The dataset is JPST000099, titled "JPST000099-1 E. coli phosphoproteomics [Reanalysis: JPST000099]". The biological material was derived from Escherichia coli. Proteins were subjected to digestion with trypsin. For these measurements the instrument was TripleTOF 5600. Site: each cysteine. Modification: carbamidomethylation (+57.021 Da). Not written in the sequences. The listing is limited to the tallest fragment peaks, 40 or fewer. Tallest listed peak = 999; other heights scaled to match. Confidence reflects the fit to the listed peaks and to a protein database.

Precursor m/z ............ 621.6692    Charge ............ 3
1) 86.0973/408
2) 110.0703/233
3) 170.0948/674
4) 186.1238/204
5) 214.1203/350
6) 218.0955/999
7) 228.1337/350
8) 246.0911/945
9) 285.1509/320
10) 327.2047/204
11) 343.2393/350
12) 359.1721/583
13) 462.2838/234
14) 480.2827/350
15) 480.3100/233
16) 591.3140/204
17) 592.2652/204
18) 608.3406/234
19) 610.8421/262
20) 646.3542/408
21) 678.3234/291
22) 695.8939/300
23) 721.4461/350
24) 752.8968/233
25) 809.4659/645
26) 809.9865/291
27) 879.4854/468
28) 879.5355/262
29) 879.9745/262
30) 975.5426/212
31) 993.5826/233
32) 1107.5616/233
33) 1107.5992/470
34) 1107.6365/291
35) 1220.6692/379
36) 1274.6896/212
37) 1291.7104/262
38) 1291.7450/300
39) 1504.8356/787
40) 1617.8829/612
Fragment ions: 343.2393 y3 +PVK, 608.3406 y5 +QH, 721.4461 y6 +L, 1107.5992 y10, 1220.6692 y11 +L, 610.8421 y11^2, 1291.7104 y12 +A, 646.3542 y12^2, 695.8939 y13^2 +V, 1504.8356 y14 +N, 1617.8829 y15 +I, 809.4659 y15^2, 246.0911 b2 +NM, 359.1721 b3 +I, 462.2838 y4-H2O, 591.3140 y5-NH3, 975.5426 y9-H2O, 1274.6896 y12-NH3, 218.0955 a2, 186.1238 int(NV-CO), 214.1203 int(NV), 228.1337 int(IN), 327.2047 int(INV), 86.0973 imm(L/I), 110.0703 imm(H)
Peptide: NMINVALNNGTLQHPVK [0.99]
Elemental formula: C80H135N25O24S | Precursor error: +1.4 ppm | Backbone bonds with an ion: 9 of 16 | Source protein: Small ribosomal subunit protein uS5 (rpsE, P0A7W3) | Organism: Escherichia coli | Neutral mass: 1861.986 Da | Order not fixed by the main ion series: N1-M2, N8-T11, Q13-H14, P15-K17